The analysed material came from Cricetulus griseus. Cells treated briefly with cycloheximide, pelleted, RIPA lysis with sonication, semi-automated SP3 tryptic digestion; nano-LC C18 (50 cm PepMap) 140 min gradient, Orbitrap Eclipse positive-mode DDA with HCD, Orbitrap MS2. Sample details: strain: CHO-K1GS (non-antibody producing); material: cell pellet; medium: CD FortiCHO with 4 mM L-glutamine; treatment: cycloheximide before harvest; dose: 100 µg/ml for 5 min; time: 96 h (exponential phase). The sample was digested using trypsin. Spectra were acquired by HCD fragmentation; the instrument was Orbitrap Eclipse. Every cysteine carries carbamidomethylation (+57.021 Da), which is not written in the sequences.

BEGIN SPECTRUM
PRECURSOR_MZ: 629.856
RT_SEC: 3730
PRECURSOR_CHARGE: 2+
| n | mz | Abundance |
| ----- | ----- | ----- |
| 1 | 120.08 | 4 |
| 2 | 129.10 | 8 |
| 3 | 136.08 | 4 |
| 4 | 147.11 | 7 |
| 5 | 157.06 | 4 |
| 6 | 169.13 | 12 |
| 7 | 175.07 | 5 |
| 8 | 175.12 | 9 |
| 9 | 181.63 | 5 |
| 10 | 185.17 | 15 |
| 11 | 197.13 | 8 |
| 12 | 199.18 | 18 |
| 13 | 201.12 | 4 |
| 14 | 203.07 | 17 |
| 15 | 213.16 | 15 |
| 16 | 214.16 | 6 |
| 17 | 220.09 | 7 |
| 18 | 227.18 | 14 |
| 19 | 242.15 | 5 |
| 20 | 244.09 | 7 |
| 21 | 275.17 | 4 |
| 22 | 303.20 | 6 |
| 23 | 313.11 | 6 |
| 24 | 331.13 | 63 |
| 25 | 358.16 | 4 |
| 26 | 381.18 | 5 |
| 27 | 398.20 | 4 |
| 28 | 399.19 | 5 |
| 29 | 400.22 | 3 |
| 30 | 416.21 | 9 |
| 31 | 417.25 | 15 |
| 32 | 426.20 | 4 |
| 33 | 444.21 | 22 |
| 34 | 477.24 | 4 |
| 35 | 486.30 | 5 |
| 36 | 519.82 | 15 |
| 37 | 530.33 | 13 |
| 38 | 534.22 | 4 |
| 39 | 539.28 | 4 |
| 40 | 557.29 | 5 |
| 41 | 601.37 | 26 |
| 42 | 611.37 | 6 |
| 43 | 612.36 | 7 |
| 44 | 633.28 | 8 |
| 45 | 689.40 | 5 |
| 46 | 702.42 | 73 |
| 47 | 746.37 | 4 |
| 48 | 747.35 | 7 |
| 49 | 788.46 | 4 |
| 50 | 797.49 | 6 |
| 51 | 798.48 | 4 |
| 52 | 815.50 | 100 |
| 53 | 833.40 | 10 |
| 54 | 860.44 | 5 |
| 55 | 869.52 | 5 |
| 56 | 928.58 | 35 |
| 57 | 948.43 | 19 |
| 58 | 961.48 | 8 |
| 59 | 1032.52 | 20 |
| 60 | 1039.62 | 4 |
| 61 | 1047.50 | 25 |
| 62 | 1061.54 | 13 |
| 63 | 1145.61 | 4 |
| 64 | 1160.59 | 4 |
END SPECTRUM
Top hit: SDQILTAINGVK [99%]
Mods: none
Neutral mass: 1257.697 Da
Peak assignments:
m/z 815.50: y8
m/z 702.42: y7
m/z 331.13: b3
m/z 928.58: y9
m/z 601.37: y6
m/z 444.21: b4
m/z 199.18: IL-CO internal
m/z 203.07: b2
m/z 417.25: y4
m/z 519.82: y10-H2O²⁺
m/z 227.18: IL internal
m/z 530.33: y5
m/z 416.21: a4
m/z 129.10: y1-H2O
m/z 147.11: y1
m/z 244.09: DQ internal
m/z 303.20: y3
m/z 313.11: b3-H2O
m/z 214.16: QI-CO internal
m/z 797.49: y8-H2O
m/z 175.07: a2
m/z 557.29: b5
m/z 242.15: QI internal
m/z 1039.62: y10-NH3
m/z 539.28: b5-H2O
m/z 426.20: b4-H2O
m/z 798.48: y8-NH3
m/z 400.22: y4-NH3
Probably mixed in: VLVDSLVEDDR, charge 2, m/z 630.33; its peaks: y1 175.12, b2 213.16, y4 534.22, y5 633.28, y6 746.37, y7 833.40, y8 948.43, y9 1047.50